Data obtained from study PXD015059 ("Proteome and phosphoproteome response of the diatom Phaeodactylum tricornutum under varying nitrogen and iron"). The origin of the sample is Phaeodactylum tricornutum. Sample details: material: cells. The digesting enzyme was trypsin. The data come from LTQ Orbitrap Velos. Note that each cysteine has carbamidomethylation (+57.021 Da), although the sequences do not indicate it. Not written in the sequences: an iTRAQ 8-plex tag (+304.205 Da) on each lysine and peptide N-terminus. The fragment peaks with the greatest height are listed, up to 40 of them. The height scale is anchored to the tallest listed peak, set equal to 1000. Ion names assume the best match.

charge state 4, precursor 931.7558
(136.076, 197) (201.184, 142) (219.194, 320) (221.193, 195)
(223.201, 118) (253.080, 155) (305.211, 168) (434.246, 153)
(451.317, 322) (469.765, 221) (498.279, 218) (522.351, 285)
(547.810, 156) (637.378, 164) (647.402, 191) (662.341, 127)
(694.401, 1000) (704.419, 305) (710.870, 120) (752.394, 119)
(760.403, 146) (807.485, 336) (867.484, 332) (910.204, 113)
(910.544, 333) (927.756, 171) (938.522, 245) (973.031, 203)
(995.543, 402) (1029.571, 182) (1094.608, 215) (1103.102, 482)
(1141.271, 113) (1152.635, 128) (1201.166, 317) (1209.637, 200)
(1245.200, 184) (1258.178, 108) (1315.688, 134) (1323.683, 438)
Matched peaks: 451.32 -> y1 +K | 522.35 -> y2 +A | 637.38 -> y3 +D | 694.40 -> y4 +G | 807.49 -> y5 +L | 973.03 -> y12²⁺ | 1029.57 -> y13²⁺ +I | 1103.10 -> y14²⁺ +F | 1152.64 -> y15²⁺ +V | 1201.17 -> y16²⁺ +P | 1258.18 -> y17²⁺ +N | 1315.69 -> y18²⁺ +D | 647.40 -> b4 | 704.42 -> b5 +G | 867.48 -> b6 +Y | 938.52 -> b7 +A | 995.54 -> b8 +G | 1094.61 -> b9 +V | 1209.64 -> b10 +D | 1323.68 -> b11 +N | 136.08 -> Imm-Y | 305.21 -> whole tag
Putative peptide: SLAAGYAGVDNPVFIKDNTDM[Oxidation]LLGDAK
Match confidence: 99%
Modifications: oxidation on M21
Intensity explained: 67%
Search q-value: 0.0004
Taxon: Phaeodactylum tricornutum
Neutral mass: 3722.994 Da
Stretches of unproven order: S1-A4, K16-L22